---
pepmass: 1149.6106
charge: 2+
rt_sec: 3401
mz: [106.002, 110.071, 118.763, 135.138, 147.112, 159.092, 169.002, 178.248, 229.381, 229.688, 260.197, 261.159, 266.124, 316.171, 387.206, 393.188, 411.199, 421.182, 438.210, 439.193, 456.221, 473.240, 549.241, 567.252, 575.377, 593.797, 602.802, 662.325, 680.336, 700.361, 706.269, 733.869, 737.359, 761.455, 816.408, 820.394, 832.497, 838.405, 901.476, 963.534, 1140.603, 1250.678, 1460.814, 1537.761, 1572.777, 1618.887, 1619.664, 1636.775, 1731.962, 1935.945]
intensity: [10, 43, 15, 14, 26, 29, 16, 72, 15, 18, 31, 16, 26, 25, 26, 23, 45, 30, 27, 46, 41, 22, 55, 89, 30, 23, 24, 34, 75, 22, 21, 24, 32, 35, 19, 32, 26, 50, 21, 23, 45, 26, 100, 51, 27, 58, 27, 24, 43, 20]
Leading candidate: ETAHQLGTPISSLMAWTTILK
Estimated probability: 99%
Mods: none; Chemical formula: C103H168N26O31S; Calculated mass: 2297.2090 Da; Share of listed intensity explained: 71%; Measured neutral mass: 2297.207 Da; Residues the ladder does not order: E1-H4, P9-I10, S11-L13, T17-I19
Labelled peaks:
mz,ion
110.07,immonium H
147.11,y1
159.09,immonium W
260.20,y2
266.12,internal-HQ
316.17,internal-LMA
411.20,a4
421.18,b4-H2O
438.21,internal-TAHQ
439.19,b4
549.24,b5-H2O
567.25,b5
575.38,y5
602.80,b12-H2O++
662.33,b6-H2O
680.34,b6
733.87,b14++
737.36,b7
761.46,y6
820.39,b8-H2O
832.50,y7
838.41,b8
963.53,y8
1140.60,p-H2O++
1250.68,y11
1460.81,y13
1537.76,b15
1618.89,y15
1731.96,y16

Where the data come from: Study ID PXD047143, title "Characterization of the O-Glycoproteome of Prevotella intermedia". Organism(s): Prevotella intermedia ATCC 25611 = DSM 20706. Experimental condition: strain: ATCC 25611. Digestion: trypsin. Instrument used: Orbitrap Fusion Lumos.